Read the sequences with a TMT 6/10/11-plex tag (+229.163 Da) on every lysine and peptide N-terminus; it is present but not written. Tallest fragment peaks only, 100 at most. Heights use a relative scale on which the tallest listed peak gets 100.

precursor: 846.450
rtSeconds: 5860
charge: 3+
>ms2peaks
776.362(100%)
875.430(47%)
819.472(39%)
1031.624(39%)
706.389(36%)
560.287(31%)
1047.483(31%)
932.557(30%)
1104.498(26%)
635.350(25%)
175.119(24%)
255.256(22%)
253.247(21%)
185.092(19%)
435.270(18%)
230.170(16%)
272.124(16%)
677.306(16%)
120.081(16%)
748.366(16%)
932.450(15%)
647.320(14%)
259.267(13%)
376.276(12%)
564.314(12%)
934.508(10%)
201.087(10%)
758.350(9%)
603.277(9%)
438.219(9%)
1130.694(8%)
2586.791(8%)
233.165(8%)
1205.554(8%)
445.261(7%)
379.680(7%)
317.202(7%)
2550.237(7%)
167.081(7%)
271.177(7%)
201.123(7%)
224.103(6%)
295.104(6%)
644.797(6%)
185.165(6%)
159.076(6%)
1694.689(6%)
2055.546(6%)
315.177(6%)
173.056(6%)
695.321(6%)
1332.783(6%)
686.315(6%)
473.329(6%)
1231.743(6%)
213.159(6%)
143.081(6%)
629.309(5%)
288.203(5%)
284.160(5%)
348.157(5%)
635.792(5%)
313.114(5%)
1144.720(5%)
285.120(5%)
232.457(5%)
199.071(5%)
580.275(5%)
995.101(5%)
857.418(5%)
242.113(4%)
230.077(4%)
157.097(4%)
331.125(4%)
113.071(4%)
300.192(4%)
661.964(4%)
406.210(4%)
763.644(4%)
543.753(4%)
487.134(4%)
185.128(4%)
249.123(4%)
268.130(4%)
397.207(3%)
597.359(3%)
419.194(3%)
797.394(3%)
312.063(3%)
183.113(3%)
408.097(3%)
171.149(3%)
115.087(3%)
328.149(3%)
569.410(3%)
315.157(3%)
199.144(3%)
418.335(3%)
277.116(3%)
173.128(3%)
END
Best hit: SQDSEVGDGTTTVVLLAAEFLR, very high, 99%
Modifications: only the fixed ones
Formula: C107[13C]4H182N27[15N]O39
Theoretical neutral mass: 2536.3224 Da
Bond coverage: 21 of 21
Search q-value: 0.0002
Taxon: Pisum sativum
Precursor neutral mass: 2536.328 Da
Order taken from the database: none
Ions assigned:
  115.09 internal AA-CO
  120.08 imm F
  143.08 internal AA
  157.10 internal VG
  159.08 internal GT
  171.15 internal VV-CO
  173.06 internal GD
  173.13 internal TV-CO
  175.12 y1
  183.11 internal TV-H2O
  185.13 internal LA
  185.17 internal VL-CO
  199.14 internal VV
  201.09 internal AE
  201.12 internal TV
  213.16 internal VL
  230.08 internal GDG
  230.17 intact tag
  249.12 internal EF-CO
  271.18 y2-NH3
  272.12 internal VGD
  277.12 internal EF
  288.20 y2
  300.19 internal TVV
  313.11 internal QDS-H2O
  317.20 b1
  331.13 internal QDS
  348.16 internal AEF
  419.19 internal AAEF
  435.27 y3
  445.26 b2
  560.29 b3
  564.31 y4
  629.31 b4-H2O
  635.35 y5
  647.32 b4
  706.39 y6
  748.37 a5
  758.35 b5-H2O
  776.36 b5
  819.47 y7
  857.42 b6-H2O
  875.43 b6
  932.45 b7
  932.56 y8
  1031.62 y9
  1047.48 b8
  1104.50 b9
  1130.69 y10
  1205.55 b10
  1231.74 y11
  1332.78 y12

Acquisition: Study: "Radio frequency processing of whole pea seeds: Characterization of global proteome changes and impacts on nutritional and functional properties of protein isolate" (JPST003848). The sample is from Lathyrus oleraceus subsp. oleraceus. The sample: material: seed protein isolate. Protease: trypsin. Instrument | Q Exactive.